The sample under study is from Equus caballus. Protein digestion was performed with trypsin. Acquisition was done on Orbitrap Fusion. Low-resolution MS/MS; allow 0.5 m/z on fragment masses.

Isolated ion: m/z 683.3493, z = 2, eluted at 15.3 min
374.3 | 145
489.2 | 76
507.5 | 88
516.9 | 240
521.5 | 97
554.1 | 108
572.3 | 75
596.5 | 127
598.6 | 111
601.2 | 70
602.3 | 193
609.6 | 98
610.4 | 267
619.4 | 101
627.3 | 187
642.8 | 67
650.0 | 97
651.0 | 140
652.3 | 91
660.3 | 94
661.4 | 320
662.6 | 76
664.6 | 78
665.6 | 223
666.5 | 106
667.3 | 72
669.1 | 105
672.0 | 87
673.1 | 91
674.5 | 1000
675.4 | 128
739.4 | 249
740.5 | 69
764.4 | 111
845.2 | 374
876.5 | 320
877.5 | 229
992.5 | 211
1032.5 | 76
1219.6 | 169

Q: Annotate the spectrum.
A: y3 at 374.3, y4 at 489.2, y5 at 602.3, y6 at 739.4, y7 at 876.5, y9 at 1032.5, y9++ at 516.9, b6 at 627.3, b7 at 764.4, b8 at 877.5, b9 at 992.5, b11 at 1219.6, y10-H2O++ at 572.3, p-H2O++ at 674.5, y6 isotope at 740.5

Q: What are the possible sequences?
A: FGEGVHHLDNLK
Assignment confidence: 0.99
Alternatives: none in contention

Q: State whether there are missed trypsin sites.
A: None present.

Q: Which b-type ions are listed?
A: b6, b7, b8, b9 and b11.